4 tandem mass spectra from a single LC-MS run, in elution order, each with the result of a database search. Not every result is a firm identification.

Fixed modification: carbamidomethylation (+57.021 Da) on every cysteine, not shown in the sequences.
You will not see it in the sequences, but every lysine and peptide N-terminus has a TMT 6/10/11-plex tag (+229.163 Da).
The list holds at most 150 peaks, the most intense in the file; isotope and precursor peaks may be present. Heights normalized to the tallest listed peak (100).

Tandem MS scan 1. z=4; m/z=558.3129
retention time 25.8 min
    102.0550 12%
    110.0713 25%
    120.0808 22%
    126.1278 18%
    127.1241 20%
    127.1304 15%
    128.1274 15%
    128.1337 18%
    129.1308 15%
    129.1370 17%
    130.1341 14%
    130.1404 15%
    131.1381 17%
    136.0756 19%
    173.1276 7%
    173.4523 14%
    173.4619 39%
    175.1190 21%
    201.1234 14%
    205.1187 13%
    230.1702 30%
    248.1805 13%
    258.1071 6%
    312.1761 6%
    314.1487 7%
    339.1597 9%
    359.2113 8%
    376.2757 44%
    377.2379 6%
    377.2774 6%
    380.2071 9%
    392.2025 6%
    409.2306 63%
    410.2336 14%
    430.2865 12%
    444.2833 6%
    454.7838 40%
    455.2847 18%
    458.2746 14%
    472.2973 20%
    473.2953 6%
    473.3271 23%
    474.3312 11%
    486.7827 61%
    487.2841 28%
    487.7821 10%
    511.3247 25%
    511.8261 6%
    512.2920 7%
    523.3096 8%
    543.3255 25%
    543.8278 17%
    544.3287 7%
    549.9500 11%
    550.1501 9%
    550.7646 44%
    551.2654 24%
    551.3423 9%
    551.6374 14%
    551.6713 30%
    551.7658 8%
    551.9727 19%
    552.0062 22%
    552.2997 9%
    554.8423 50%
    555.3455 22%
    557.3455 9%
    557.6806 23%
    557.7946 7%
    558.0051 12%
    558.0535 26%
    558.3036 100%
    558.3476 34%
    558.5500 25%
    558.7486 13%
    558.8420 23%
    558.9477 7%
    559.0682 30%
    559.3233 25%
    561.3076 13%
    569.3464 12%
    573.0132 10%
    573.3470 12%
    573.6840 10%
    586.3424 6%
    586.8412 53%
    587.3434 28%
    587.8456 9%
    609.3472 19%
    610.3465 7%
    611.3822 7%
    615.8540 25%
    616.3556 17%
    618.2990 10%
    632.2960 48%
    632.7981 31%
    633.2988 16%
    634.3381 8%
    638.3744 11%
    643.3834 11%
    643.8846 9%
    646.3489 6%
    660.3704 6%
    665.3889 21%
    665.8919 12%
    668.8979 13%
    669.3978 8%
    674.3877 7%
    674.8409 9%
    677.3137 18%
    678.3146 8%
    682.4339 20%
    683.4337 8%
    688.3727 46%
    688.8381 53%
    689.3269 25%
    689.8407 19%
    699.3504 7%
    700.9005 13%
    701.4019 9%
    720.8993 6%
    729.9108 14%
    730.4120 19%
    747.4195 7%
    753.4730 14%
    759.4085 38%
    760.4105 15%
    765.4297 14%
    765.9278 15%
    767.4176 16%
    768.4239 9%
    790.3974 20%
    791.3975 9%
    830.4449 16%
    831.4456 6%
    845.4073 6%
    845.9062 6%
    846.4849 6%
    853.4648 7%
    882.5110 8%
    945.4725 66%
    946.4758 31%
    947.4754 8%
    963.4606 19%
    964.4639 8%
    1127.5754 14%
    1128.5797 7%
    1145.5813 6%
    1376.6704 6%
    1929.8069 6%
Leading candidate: TVEEAADLSLGYMKSR selected as M+2
Match probability: 65%
Competing matches: another sequence or form 35%
Measured neutral mass: 2229.222 Da (M+2 peak)
Labelled peaks: b7+ = 945.4725, b4+ = 688.3727, b5+ = 759.4085, b7+ M+1 = 946.4758, intact tag = 230.1702, y1+ = 175.1190, reporter ion = 127.1241, imm. Y = 136.0756, reporter ion = 126.1278, reporter ion = 128.1337, reporter ion = 131.1381, reporter ion = 129.1370, b6+ = 830.4449, reporter ion = 127.1304, reporter ion = 128.1274, reporter ion = 129.1308, b5+ M+1 = 760.4105, reporter ion = 130.1404, b9-H2O+ = 1127.5754, reporter ion = 130.1341, b2+ = 430.2865, imm. E = 102.0550, b7+ M+2 = 947.4754, b9-H2O+ M+1 = 1128.5797, b6+ M+1 = 831.4456, b9+ = 1145.5813

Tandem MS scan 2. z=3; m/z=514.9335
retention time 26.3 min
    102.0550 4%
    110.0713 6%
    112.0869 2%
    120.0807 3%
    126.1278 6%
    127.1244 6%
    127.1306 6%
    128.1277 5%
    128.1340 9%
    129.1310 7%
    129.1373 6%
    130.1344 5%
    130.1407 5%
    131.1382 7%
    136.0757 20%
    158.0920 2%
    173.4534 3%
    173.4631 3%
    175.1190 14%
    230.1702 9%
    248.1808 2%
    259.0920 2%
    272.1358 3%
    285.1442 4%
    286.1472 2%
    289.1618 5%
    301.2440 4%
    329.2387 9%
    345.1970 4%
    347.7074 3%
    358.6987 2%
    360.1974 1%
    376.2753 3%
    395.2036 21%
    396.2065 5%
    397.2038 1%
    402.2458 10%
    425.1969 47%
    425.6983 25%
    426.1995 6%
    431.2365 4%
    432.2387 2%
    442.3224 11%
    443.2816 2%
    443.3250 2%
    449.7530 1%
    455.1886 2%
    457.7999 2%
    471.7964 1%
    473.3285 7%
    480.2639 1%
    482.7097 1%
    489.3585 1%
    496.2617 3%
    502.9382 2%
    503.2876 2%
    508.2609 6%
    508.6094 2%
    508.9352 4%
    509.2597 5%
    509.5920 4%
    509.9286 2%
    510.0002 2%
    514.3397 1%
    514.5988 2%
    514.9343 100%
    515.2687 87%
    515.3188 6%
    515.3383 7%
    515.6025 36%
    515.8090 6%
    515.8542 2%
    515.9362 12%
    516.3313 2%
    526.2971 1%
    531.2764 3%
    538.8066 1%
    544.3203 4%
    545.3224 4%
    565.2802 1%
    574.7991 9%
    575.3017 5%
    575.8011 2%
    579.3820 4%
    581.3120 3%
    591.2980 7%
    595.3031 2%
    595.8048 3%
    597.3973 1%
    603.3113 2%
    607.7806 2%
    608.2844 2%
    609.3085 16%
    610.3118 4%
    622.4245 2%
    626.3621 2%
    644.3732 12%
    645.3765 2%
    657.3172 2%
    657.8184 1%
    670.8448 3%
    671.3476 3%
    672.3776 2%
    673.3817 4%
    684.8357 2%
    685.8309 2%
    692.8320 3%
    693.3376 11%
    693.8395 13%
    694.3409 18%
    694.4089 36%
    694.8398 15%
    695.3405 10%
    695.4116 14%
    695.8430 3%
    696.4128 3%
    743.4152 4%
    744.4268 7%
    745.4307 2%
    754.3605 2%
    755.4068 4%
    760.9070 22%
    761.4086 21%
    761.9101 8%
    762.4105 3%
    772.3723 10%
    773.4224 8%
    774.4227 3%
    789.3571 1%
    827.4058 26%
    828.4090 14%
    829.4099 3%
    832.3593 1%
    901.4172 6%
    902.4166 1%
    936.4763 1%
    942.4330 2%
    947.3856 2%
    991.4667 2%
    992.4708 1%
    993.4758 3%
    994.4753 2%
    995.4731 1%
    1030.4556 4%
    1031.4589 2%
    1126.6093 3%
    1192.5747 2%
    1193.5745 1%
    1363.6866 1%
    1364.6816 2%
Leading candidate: VLHDFGLDGYR and a sodium ion in place of a proton (+21.982 Da), position not fixed by the fragments
Match probability: 90%
Competing matches: n/a
Measured neutral mass: 1541.779 Da
Labelled peaks: precursor+++ = 514.9343, precursor+++ M+1 = 515.2687, y7++ = 425.1969, b4+ = 694.4089, precursor+++ M+2 = 515.6025, y7++ M+1 = 425.6983, y3+ = 395.2036, imm. Y = 136.0757, b4+ M+1 = 695.4116, y1+ = 175.1190, precursor+++ M+3 = 515.9362, b2+ = 442.3224, intact tag = 230.1702, b8++ = 574.7991, b1+ = 329.2387, reporter ion = 128.1340, reporter ion = 129.1310, reporter ion = 131.1382, y7++ M+2 = 426.1995, reporter ion = 127.1244, reporter ion = 129.1373, reporter ion = 127.1306, reporter ion = 126.1278, imm. H = 110.0713, b8++ M+1 = 575.3017, reporter ion = 130.1407, reporter ion = 128.1277, y3+ M+1 = 396.2065, reporter ion = 130.1344, precursor-H2O+++ = 508.9352, b3+ = 579.3820, a1+ = 301.2440, b4++ = 347.7074, b4+ M+2 = 696.4128, imm. F = 120.0807, imm. R-NH3 = 112.0869, b2+ M+1 = 443.3250, y10++ = 607.7806, b10++ = 684.8357, FGLD(na) internal = 455.1886, y1-NH3+ = 158.0920, b9++ = 603.3113, y10++ M+1 = 608.2844, y8-NH3+ = 947.3856, b8++ M+2 = 575.8011, b6++ = 449.7530, y7-NH3+ = 832.3593, y8++ = 482.7097

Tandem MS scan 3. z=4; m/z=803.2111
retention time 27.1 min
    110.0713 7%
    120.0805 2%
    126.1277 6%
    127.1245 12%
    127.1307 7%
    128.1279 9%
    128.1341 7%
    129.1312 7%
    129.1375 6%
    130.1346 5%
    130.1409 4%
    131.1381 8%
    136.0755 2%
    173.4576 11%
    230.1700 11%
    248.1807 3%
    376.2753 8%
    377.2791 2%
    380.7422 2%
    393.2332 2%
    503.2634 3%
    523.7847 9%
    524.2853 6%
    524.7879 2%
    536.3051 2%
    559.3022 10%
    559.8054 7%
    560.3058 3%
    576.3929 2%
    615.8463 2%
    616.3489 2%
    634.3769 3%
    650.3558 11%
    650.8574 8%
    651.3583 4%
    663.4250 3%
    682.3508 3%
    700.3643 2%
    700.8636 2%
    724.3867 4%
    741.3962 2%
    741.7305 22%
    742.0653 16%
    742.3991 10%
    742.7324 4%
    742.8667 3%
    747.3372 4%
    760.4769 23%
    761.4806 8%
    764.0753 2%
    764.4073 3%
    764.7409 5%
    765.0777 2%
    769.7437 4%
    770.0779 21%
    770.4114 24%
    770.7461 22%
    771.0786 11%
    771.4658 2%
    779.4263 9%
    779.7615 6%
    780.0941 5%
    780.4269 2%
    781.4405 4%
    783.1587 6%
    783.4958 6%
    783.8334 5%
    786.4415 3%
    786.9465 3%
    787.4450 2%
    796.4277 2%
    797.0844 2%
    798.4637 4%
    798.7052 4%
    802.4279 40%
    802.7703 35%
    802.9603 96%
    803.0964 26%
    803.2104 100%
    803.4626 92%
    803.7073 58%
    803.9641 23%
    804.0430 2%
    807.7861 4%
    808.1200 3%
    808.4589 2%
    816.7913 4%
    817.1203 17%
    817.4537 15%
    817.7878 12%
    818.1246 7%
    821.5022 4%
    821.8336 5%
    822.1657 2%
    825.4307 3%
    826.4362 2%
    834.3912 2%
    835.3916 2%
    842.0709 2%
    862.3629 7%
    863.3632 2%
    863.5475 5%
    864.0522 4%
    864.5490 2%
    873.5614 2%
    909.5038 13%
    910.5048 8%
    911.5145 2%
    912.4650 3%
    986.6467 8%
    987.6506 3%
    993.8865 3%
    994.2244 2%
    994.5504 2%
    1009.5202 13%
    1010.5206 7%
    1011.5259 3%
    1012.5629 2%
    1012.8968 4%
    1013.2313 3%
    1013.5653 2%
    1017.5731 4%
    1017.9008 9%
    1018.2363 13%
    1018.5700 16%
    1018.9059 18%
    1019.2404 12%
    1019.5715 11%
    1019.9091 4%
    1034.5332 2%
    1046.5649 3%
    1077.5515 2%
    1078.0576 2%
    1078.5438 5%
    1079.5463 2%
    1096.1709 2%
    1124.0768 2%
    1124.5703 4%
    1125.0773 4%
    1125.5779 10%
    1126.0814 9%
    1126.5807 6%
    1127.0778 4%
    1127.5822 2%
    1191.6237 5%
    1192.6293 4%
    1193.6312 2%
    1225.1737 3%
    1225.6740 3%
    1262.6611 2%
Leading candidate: ASDEDDTYKPGKLDLLPSSLK selected as M+1
Match probability: 99%
Competing matches: n/a
Modified residues: only the fixed ones | Measured neutral mass: 3208.815 Da (M+1 peak)
Labelled peaks: precursor++++ M+1 = 803.2104, precursor++++ = 802.9603, precursor++++ M+2 = 803.4626, precursor++++ M+3 = 803.7073, y5+ = 760.4769, b14+++ = 741.7305, b16+++ = 817.1203, b14+++ M+1 = 742.0653, b16+++ M+1 = 817.4537, b16+++ M+2 = 817.7878, reporter ion = 127.1245, intact tag = 230.1700, b14+++ M+2 = 742.3991, reporter ion = 128.1279, b15+++ = 779.4263, y5+ M+1 = 761.4806, reporter ion = 131.1381, y1+ = 376.2753, y7+ = 986.6467, reporter ion = 129.1312, reporter ion = 127.1307, b6+ = 862.3629, b16+++ M+3 = 818.1246, reporter ion = 128.1341, y15+++ M+1 = 783.4958, reporter ion = 126.1277, reporter ion = 129.1375, b15+++ M+1 = 779.7615, y15+++ = 783.1587, y12++ = 863.5475, reporter ion = 130.1346, b15+++ M+2 = 780.0941, y15+++ M+2 = 783.8334, y16+++ M+1 = 821.8336, reporter ion = 130.1409, b5+ = 747.3372, precursor-NH3++++ = 798.7052, y12++ M+1 = 864.0522, precursor-H2O++++ = 798.4637, b14+++ M+3 = 742.7324, y16+++ = 821.5022, y7+ M+1 = 987.6506, b16++ = 1225.1737, y4+ = 663.4250, b3+ = 503.2634, b16++ M+1 = 1225.6740, y6+ = 873.5614, b15+++ M+3 = 780.4269, y12++ M+2 = 864.5490, y16+++ M+2 = 822.1657, b6+ M+1 = 863.3632, y5++ = 380.7422, imm. Y = 136.0755, y3+ = 576.3929, y1+ M+1 = 377.2791

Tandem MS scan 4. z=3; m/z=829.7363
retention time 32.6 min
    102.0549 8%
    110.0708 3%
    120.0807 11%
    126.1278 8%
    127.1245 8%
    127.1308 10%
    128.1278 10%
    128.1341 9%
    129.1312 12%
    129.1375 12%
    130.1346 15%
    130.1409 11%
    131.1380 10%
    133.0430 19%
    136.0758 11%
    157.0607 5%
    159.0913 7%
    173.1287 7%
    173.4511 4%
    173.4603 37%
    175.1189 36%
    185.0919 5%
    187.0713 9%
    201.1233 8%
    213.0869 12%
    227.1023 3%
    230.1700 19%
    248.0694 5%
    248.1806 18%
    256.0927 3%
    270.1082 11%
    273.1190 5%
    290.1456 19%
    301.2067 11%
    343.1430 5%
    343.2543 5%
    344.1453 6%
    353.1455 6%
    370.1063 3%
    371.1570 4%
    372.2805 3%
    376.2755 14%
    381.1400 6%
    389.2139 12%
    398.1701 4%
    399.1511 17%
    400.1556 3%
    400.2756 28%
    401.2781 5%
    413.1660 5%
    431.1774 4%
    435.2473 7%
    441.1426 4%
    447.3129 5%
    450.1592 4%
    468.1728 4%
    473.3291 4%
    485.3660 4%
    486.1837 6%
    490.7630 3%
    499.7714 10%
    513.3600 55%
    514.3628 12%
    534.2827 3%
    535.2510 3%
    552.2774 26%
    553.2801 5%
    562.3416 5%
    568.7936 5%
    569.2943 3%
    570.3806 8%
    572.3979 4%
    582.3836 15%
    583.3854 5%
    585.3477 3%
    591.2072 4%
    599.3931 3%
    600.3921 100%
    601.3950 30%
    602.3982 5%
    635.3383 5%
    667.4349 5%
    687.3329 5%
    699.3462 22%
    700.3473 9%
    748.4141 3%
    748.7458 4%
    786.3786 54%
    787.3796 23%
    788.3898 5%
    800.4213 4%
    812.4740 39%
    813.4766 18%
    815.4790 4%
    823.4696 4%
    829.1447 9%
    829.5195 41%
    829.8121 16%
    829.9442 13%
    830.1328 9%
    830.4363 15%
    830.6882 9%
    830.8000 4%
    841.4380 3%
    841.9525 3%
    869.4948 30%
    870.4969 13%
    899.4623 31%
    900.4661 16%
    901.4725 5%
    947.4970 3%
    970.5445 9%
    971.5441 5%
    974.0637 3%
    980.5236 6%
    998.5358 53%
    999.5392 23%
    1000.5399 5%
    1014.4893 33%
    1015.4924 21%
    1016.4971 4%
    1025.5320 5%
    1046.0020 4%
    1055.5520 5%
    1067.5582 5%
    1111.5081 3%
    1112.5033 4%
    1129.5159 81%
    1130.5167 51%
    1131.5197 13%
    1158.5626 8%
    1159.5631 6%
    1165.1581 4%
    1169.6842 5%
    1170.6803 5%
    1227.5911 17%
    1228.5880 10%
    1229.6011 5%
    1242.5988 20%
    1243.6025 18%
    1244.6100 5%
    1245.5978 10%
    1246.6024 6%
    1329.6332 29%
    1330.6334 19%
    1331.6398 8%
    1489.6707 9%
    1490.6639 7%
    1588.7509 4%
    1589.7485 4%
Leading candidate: AVISPDGECSIDDLSFYVN(deam)R
Match probability: 99%
Competing matches: n/a
Modified residues: deamidation on N19 | Measured neutral mass: 2486.187 Da
Labelled peaks: b4+ = 600.3921, y9+ = 1129.5159, b3+ = 513.3600, y6+ = 786.3786, b8+ = 998.5358, y9+ M+1 = 1130.5167, b6+ = 812.4740, y1+ = 175.1189, y8+ = 1014.4893, y7+ = 899.4623, b7+ = 869.4948, b4+ M+1 = 601.3950, y11+ = 1329.6332, b2+ = 400.2756, y4+ = 552.2774, y6+ M+1 = 787.3796, b8+ M+1 = 999.5392, y5+ = 699.3462, y8+ M+1 = 1015.4924, y10+ = 1242.5988, imm. C(cam) = 133.0430, y11+ M+1 = 1330.6334, intact tag = 230.1700, y2+ = 290.1456, b6+ M+1 = 813.4766, y10+ M+1 = 1243.6025, PDGE internal = 399.1511, b10-H2O+ = 1227.5911, y7+ M+1 = 900.4661, reporter ion = 130.1346, b4-H2O+ = 582.3836, b7+ M+1 = 870.4969, y9+ M+2 = 1131.5197, b3+ M+1 = 514.3628, reporter ion = 129.1312, reporter ion = 129.1375, PD internal = 213.0869, y3+ = 389.2139, reporter ion = 130.1409, b1+ = 301.2067, imm. Y = 136.0758, imm. F = 120.0807, PDG internal = 270.1082, reporter ion = 128.1278, b10-H2O+ M+1 = 1228.5880, reporter ion = 127.1308, reporter ion = 131.1380, b10+ = 1245.5978, GE internal = 187.0713, reporter ion = 128.1341, y12+ = 1489.6707, a8+ = 970.5445, y5+ M+1 = 700.3473, imm. E = 102.0549, reporter ion = 127.1245, reporter ion = 126.1278, y11+ M+2 = 1331.6398, IS internal = 201.1233, b9+ = 1158.5626, IS-CO internal = 173.1287, y12+ M+1 = 1490.6639, b9+ M+1 = 1159.5631, b10+ M+1 = 1246.6024, b8-H2O+ = 980.5236, IDD internal = 344.1453, b10-H2O+ M+2 = 1229.6011, y10+ M+2 = 1244.6100, b8+ M+2 = 1000.5399, b4+ M+2 = 602.3982, y4+ M+1 = 553.2801, a8+ M+1 = 971.5441, y2-NH3+ = 273.1190, y6+ M+2 = 788.3898, y7+ M+2 = 901.4725, SP internal = 185.0919, b4-H2O+ M+1 = 583.3854, b2+ M+1 = 401.2781, CS internal = 248.0694, y9-H2O+ M+1 = 1112.5033, y8+ M+2 = 1016.4971, a4+ = 572.3979, a3+ = 485.3660, SFY internal = 398.1701, SIDD internal = 431.1774, y9-H2O+ = 1111.5081, a2+ = 372.2805, y4-NH3+ = 535.2510, PDGE internal M+1 = 400.1556

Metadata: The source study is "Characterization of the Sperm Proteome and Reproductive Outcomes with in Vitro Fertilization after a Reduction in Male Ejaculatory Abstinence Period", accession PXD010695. The specimen is from Homo sapiens. Recorded for this sample: material: sperm from semen; clinical group: normal. The digest was prepared with trypsin. How were the spectra acquired? On Orbitrap Fusion, using HCD.